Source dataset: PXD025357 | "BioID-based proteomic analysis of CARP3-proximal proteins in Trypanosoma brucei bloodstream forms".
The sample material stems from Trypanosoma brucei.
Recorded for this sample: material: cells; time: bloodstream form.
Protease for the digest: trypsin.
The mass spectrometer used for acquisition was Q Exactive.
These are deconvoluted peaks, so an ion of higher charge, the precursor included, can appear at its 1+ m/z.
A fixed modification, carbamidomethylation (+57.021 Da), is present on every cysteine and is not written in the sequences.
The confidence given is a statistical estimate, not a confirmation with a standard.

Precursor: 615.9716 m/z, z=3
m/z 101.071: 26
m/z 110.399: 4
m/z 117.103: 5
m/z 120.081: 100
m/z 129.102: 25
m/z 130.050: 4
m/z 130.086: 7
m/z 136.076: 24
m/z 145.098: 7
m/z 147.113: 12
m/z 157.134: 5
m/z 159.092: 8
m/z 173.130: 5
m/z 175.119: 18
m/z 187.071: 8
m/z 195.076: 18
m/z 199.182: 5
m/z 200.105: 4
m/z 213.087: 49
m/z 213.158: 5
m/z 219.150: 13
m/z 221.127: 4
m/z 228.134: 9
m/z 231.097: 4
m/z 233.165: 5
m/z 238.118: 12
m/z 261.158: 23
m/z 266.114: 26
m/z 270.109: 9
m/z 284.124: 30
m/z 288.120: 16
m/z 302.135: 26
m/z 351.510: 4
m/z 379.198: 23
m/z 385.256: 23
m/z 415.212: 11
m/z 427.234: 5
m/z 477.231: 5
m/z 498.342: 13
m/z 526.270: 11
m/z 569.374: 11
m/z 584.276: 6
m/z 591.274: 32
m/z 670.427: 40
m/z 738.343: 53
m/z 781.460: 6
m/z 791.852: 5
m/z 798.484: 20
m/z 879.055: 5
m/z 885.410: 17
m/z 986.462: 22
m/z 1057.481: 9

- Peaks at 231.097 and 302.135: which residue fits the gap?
  That is a gap of 71.038, so it matches alanine (A) (residue mass 71.037).

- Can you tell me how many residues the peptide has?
  Residues: 16.

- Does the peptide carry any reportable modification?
  The answer is yes: acetylation on the N-terminus.

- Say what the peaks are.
  120.081,F immonium
738.343,y6
213.087,b2-H2O
591.274,y5
284.124,b3-H2O
101.071,Q immonium
302.135,b3
129.102,y1-H2O
261.158,y2
986.462,y8
885.410,y7
147.113,y1
228.134,internal-VQ
130.086,y1-NH3
584.276,y10-H2O 2+
477.231,y4
231.097,b2
130.050,b1
200.105,internal-QA

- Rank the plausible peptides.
  [Acetyl]-STALFVQATFFNTDNK [high]

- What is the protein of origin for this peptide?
  Amidinotransferase (Tb04.2L9.440, Q581V1), residues 2 to 17.

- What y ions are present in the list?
  y1, y2, y4, y5, y6, y7 and y8.

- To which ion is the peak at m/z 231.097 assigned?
  The peak at m/z 231.097 is b2: the first 2 residues (ST), charge 1+.

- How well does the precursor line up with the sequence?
  -0.8 ppm, based on a calculated m/z of 615.9721.